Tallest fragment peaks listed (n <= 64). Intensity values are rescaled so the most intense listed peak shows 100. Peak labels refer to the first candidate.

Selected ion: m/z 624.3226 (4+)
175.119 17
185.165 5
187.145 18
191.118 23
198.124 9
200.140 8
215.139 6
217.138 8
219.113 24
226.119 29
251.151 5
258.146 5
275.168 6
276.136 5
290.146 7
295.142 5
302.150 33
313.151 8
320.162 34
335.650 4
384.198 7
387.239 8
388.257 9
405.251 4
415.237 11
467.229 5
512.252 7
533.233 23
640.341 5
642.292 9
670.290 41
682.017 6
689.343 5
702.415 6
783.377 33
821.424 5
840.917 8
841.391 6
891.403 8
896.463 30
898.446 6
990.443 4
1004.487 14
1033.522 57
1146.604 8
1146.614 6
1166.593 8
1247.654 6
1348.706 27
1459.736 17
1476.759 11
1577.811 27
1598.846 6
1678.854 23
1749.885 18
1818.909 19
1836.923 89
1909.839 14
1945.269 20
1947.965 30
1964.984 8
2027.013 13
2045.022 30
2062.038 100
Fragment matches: y1 at 175.119, y2 at 290.146, y5 at 533.233, y6 at 670.290, y6^2 at 335.650, y7 at 783.377, y8 at 896.463, y9 at 1033.522, y10 at 1146.604, y11 at 1247.654, y12 at 1348.706, y13 at 1476.759, y14 at 1577.811, y15 at 1678.854, y16 at 1749.885, y17 at 1836.923, y18 at 1964.984, y19 at 2062.038, b2 at 219.113, b3 at 320.162, y13-NH3 at 1459.736, y17-H2O at 1818.909, y18-NH3 at 1947.965, y19-NH3 at 2045.022, b3-H2O at 302.150, b4-H2O at 415.237, b6-H2O at 640.341, a2 at 191.118, internal TL-CO at 187.145, internal PQ-CO at 198.124, internal TL at 215.139, internal PQ at 226.119, internal IH at 251.151, internal PQS-H2O at 295.142, internal PQS at 313.151
Proposed sequence: FATLPQSATTQTTIHLIHGGEDR (confidence 99%)
Molecular formula: C108H172N32O36; Bond coverage: 19 of 22; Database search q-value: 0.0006; Order not fixed by the main ion series: F1-A2, G19-E21

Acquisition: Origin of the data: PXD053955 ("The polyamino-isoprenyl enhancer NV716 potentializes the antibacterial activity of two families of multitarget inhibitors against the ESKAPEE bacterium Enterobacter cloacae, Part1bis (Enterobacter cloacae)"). Species sampled: Enterobacter cloacae. Experimental condition: strain: ATCC 23355; material: cell lysate; extract: streptavidin enrichment of click-labelled proteins. Proteins were cut into peptides with trypsin. Instrument of acquisition: Q Exactive Plus. Peaks come from MaxQuant's processed lists, in which most multiply charged fragments are given as 1+.